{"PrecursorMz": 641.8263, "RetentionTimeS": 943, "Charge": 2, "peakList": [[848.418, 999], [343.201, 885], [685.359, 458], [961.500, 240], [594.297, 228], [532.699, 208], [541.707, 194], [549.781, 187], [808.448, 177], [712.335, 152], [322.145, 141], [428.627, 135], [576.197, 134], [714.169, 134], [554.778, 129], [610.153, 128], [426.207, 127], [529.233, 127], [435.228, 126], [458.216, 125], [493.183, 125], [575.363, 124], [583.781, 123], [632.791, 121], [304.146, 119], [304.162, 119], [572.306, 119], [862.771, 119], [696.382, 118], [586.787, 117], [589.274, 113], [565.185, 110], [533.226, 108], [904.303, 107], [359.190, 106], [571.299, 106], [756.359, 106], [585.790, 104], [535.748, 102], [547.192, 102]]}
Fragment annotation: y3 +PAR = 343.20 | y6 +NID = 685.36 | y7 +Y = 848.42 | y8 +I = 961.50 | y9 2+ +H = 549.78 | b3 +PSH = 322.15 | b4 +I = 435.23 | b6 +YN = 712.34 | b10 2+ = 554.78 | b3-H2O = 304.15
Interpretation: PSHIYNIDPAR, high, 99%
Modifications: none | Elemental formula: C57H87N17O17 | Calculated mass: 1281.6466 Da | Precursor mass error: -6.7 ppm | Specificity: one end was not made by the enzyme | Order not fixed by the main ion series: P1-S2, I7-D8, P9-A10

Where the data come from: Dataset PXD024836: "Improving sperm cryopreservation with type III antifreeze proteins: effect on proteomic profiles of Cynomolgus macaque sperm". Sample conditions: organism: Macaca fascicularis; material: sperm. The protease here was trypsin. Instrument used: timsTOF Pro.